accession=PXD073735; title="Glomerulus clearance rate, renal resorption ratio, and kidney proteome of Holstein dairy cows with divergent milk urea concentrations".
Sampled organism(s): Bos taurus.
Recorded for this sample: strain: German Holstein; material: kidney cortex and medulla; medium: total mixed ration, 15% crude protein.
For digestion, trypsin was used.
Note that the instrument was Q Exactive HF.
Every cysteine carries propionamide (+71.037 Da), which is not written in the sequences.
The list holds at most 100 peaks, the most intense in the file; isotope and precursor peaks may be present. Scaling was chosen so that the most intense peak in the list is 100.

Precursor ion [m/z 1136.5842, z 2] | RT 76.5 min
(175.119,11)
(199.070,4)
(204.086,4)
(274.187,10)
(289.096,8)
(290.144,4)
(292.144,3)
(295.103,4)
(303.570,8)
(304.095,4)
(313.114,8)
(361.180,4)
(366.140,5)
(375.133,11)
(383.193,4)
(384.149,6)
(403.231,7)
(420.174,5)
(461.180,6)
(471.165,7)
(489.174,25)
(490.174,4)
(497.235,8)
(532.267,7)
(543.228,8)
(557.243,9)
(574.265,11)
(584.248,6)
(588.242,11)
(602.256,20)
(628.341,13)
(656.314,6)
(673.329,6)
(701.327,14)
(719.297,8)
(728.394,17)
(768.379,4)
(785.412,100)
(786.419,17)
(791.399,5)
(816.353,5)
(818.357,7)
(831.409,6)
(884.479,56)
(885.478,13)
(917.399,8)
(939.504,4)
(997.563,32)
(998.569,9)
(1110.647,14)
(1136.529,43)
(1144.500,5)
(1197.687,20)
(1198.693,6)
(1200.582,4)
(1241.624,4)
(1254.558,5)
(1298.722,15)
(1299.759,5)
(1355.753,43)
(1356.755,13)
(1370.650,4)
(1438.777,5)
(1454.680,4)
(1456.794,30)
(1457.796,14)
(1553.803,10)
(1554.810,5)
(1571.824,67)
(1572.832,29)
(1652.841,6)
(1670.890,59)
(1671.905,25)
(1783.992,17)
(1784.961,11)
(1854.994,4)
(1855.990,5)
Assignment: GGCEAIVDTGTSLIVGPVEEVR 0.90
Elemental formula: C96H162N26O35S | Calculated monoisotopic mass: 2271.1417 Da | Share of listed intensity explained: 79% | Backbone bonds with an ion: 18 of 21 | Stretches of unproven order: G1-C3, P17-V18
Interpreted peaks: 175.12 y1+; 274.19 y2+; 289.10 b3+; 304.10 int CE; 375.13 int CEA; 383.19 int GPVE; 403.23 y3+; 461.18 a5+; 471.17 b5-H2O+; 489.17 b5+; 490.17 b5+ isotope; 532.27 y4+; 574.27 a6+; 584.25 b6-H2O+; 602.26 b6+; 673.33 a7+; 701.33 b7+; 728.39 y6+; 768.38 y7-NH3+; 785.41 y7+; 786.42 y7+ isotope; 816.35 b8+; 884.48 y8+; 885.48 y8+ isotope; 917.40 b9+; 997.56 y9+; 998.57 y9+ isotope; 1110.65 y10+; 1144.50 b12-H2O+; 1197.69 y11+; 1198.69 y11+ isotope; 1298.72 y12+; 1355.75 y13+; 1356.76 y13+ isotope; 1370.65 b14-H2O+; 1438.78 y14-H2O+; 1456.79 y14+; 1457.80 y14+ isotope; 1553.80 y15-H2O+; 1554.81 y15-H2O+ isotope; 1571.82 y15+; 1572.83 y15+ isotope; 1670.89 y16+; 1671.91 y16+ isotope; 1783.99 y17+; 1854.99 y18+; 1855.99 y18+ isotope